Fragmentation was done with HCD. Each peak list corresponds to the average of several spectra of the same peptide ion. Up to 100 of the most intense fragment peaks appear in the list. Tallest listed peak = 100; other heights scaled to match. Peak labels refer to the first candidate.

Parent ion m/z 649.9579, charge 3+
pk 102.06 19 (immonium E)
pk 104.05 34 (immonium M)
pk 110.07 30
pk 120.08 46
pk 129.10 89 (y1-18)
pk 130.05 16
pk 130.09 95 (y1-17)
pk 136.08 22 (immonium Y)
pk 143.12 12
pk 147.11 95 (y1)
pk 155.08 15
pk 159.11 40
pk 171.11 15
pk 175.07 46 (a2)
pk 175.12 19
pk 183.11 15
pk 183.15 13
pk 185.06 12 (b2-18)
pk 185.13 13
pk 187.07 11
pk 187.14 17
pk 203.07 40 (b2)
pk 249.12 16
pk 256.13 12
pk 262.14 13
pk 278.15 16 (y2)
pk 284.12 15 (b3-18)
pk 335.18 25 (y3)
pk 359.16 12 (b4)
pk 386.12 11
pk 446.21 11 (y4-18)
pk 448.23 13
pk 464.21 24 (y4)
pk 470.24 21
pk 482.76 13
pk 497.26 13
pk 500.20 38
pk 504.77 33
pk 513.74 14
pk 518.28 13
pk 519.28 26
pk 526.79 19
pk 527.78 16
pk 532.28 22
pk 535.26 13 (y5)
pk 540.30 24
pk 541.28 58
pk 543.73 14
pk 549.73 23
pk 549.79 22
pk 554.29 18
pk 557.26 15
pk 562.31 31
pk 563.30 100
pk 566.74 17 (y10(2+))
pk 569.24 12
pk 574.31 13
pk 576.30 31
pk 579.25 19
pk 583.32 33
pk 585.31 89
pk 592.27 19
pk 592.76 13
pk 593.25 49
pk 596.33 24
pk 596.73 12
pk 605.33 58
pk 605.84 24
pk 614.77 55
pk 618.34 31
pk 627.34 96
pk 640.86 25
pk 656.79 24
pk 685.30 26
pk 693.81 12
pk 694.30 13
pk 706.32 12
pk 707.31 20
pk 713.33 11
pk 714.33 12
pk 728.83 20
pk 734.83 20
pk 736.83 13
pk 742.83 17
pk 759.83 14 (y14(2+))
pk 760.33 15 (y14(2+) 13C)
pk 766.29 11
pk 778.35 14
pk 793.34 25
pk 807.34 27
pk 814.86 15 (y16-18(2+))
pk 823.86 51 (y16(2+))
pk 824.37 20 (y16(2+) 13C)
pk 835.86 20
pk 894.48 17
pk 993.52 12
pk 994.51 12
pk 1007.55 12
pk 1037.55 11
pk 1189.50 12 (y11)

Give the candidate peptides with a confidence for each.
1. DSVGAVVMGPYADLAEGMK with a potassium ion in place of a proton (+37.956 Da) (unlocalised)	secure, 99%